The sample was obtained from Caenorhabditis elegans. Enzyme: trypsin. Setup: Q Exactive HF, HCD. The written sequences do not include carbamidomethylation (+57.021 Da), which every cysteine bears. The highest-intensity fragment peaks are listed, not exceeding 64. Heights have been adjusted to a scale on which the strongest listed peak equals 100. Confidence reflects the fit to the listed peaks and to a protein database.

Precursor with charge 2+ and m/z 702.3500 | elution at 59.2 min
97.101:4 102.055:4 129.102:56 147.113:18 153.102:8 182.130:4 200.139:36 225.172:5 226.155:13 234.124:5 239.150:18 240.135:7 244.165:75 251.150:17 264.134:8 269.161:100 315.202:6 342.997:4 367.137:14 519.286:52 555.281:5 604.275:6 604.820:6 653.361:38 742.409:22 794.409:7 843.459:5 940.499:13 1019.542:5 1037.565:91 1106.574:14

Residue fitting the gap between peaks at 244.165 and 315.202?
That is a gap of 71.037, so it matches alanine (A) (residue mass 71.037).

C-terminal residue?
Lysine, i.e. K.

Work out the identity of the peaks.
- y1-H2O, 129.10
- y1, 147.11
- b2-H2O, 182.13
- b2, 200.14
- y2-H2O, 226.16
- y2, 244.17
- b3-H3PO4, 269.16
- y3, 315.20
- b3, 367.14
- y11^2+, 519.29
- prec-H3PO4^2+, 653.36
- y8, 742.41
- y9, 843.46
- y11-H2O, 1019.54
- y11, 1037.57
- y12-H3PO4, 1106.57

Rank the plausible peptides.
KAS(+79.97)PPTPAGTTAPK
Reliability: 0.99
Other contenders: none close

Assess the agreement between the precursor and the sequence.
Against the calculated m/z of 702.3501, the error is -0.2 ppm.

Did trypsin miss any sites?
1 missed: after K1.

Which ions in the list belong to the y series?
y1, y2, y3, y8, y9 and y11.